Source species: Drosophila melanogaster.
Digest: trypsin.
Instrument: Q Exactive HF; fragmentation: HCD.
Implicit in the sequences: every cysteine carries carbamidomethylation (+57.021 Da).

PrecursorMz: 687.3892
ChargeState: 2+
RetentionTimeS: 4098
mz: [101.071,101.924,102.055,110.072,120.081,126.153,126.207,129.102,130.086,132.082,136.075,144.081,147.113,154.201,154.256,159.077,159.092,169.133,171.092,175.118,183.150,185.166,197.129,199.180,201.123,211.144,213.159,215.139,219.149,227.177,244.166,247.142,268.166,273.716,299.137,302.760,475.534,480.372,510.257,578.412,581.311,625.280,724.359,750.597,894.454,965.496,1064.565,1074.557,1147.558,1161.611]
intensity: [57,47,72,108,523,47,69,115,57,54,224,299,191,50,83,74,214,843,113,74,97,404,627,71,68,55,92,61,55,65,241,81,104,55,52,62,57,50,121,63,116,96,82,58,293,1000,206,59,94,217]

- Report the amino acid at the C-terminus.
  The residue is lysine (K).

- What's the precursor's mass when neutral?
  1372.764 Da [(m/z − 1.00728) × 2].

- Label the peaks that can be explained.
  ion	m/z
y9	965.496
internal VP-CO	169.133
internal VP	197.129
immonium F	120.081
a2	185.166
y8	894.454
y11	1161.611
y10	1064.565
y1	147.113
y4	510.257
y11²⁺	581.311
y1-H2O	129.102
internal PVA	268.166
y5	625.280
b2	213.159
y6	724.359
y1-NH3	130.086

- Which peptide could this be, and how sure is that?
  LVPVAGLVDSFQ[Deamidated]K
Estimated probability: 0.95

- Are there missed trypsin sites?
  No missed cleavages.

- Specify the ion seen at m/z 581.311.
  At m/z 581.311: y11²⁺, corresponding to the last 11 residues (PVAGLVDSFQK), charge 2+.